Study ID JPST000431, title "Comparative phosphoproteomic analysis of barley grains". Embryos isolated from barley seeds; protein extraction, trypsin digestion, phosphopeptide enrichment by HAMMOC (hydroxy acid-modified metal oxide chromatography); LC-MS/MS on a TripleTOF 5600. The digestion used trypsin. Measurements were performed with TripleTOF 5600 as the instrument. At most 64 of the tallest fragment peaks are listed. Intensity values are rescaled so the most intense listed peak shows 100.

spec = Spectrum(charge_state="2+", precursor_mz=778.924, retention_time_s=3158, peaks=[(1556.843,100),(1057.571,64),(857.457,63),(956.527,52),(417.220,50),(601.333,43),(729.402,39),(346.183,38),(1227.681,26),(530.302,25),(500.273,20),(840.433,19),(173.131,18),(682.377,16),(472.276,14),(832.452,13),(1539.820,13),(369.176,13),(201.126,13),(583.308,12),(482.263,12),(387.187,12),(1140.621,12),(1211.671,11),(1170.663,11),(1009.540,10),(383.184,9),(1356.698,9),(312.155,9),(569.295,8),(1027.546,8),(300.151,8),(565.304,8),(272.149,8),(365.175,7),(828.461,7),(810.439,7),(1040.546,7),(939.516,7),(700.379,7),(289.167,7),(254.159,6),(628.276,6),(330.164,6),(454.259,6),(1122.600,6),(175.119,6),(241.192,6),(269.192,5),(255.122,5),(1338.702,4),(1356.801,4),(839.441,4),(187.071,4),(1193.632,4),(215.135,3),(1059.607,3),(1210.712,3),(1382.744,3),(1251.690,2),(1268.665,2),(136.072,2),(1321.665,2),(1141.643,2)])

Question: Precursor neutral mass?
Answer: Multiplying (m/z − 1.00728) by 2 gives a neutral mass of 1555.833 Da.

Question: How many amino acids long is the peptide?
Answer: 15 residues.

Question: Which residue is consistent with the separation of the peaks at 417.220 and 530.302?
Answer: A residue mass of 113.084, that of leucine or isoleucine (L/I), matches the observed gap of 113.082.

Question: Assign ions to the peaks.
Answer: 173.131 (a2); 175.119 (y1); 187.071 (int. EG); 201.126 (b2); 289.167 (y2); 312.155 (b3-H2O); 330.164 (b3); 346.183 (y3); 369.176 (b4-H2O); 387.187 (b4); 417.220 (y4); 472.276 (a5); 482.263 (b5-H2O); 500.273 (b5); 530.302 (y5); 583.308 (b6-H2O); 601.333 (y6); 682.377 (b7-H2O); 700.379 (b7); 729.402 (y7); 810.439 (b8-H2O); 828.461 (b8); 840.433 (y8-NH3); 857.457 (y8); 939.516 (y9-NH3); 956.527 (y9); 1009.540 (b10-H2O); 1027.546 (b10); 1040.546 (y10-NH3); 1057.571 (y10); 1122.600 (b11-H2O); 1140.621 (b11); 1170.663 (y11); 1193.632 (b12-H2O); 1211.671 (b12); 1227.681 (y12); 1268.665 (b13); 1338.702 (y13-H2O); 1356.698 (y13); 1382.744 (b14); 1556.843 (parent)

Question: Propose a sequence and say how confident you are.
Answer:
#1 SLEGLTVQQALAGNR (99%)

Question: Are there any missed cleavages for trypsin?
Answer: Missed cleavages: none.

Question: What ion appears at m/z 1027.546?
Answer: The signal at m/z 1027.546 is annotated b10: the first 10 residues (SLEGLTVQQA), charge 1+.

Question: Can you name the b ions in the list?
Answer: b2, b3, b4, b5, b7, b8, b10, b11, b12, b13 and b14.